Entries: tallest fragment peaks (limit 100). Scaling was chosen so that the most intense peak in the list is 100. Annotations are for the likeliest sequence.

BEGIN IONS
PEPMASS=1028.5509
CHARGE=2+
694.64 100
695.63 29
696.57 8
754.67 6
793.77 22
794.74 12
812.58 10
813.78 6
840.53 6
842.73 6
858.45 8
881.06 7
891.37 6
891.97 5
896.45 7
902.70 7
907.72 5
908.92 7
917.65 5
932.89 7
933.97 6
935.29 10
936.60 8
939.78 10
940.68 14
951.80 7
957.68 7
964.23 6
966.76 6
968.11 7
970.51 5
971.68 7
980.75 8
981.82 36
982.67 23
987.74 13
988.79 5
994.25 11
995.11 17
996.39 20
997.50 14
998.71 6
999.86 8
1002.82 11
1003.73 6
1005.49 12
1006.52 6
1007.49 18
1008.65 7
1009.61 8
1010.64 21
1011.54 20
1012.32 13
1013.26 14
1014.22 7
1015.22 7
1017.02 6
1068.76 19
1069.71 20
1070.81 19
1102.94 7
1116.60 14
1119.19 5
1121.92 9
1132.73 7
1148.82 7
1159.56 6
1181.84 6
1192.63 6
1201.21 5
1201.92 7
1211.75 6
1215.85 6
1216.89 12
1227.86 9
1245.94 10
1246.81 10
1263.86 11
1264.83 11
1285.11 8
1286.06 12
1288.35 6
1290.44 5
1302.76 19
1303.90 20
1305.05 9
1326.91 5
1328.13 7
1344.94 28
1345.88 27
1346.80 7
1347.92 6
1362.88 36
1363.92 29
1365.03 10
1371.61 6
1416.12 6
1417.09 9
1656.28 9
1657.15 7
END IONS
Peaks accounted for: [(694.64, "y6"), (793.77, "y7"), (1121.92, "y10"), (1263.86, "b11"), (1362.88, "b12"), (917.65, "b8-18"), (1132.73, "b10-18"), (1344.94, "b12-18"), (695.63, "y6+i"), (794.74, "y7+i"), (1264.83, "b11+i"), (1345.88, "b12-18+i"), (1363.92, "b12+i")]
First choice: SYIGMGYYNTIVPPVILR (prob. 0.90)
Modified residues: none
Molecular formula: C97H150N22O25S
Calculated mass: 2055.0863 Da
Cleavages seen: 3 of 17
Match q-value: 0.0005
Observed mass: 2055.087 Da

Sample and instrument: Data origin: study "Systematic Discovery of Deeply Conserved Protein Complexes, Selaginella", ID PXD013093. The biological material was derived from Selaginella moellendorffii. Experimental condition: run type: fraction series; material: green tissue; extract: native protein extract, size exclusion chromatography; fraction: SEC fraction 06. Cleavage enzyme: trypsin. Instrument | Orbitrap Fusion Lumos. Fragment m/z values are accurate only to about 0.5.